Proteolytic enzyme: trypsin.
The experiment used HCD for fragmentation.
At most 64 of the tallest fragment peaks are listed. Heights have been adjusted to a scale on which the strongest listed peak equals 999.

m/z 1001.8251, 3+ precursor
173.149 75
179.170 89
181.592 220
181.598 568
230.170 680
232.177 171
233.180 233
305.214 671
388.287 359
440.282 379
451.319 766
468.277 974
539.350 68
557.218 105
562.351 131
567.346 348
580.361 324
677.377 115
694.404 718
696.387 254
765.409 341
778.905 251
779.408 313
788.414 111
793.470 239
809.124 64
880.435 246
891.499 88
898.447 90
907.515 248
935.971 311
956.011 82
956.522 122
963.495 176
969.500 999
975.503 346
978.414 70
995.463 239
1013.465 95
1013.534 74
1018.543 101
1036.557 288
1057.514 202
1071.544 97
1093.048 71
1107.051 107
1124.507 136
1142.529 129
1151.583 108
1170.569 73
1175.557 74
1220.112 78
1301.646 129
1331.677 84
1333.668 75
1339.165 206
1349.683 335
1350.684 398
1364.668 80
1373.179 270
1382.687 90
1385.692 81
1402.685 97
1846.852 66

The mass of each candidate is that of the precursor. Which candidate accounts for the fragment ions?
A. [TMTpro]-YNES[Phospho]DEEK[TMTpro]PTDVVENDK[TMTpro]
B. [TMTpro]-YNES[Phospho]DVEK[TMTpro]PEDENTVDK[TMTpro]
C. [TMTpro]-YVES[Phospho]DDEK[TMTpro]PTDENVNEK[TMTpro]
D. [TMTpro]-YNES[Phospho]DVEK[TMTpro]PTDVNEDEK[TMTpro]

Answer: C ([TMTpro]-YVES[Phospho]DDEK[TMTpro]PTDENVNEK[TMTpro]).

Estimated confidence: 99%
Explained peaks:
y1: 451.319
y2: 580.361
y3: 694.404
y4: 793.470
y5: 907.515
y6: 1036.557
y7: 1151.583
y9: 1349.683
y10^2+: 891.499
y11^2+: 956.011
y12^2+: 1013.534
b1: 468.277
b2: 567.346
b3: 696.387
b5: 978.414
y2-H2O: 562.351
y3-NH3: 677.377
y6-H2O: 1018.543
y9-H2O: 1331.677
b4-H3PO4: 765.409
b5-H3PO4: 880.435
b6-H3PO4: 995.463
b7-H3PO4: 1124.507
b8-H3PO4^2+: 778.905
a1: 440.282
a2: 539.350
int. PTDEN: 557.218
cleaved tag: 305.214
b8-H3PO4^2+ 13C: 779.408
y9 13C: 1350.684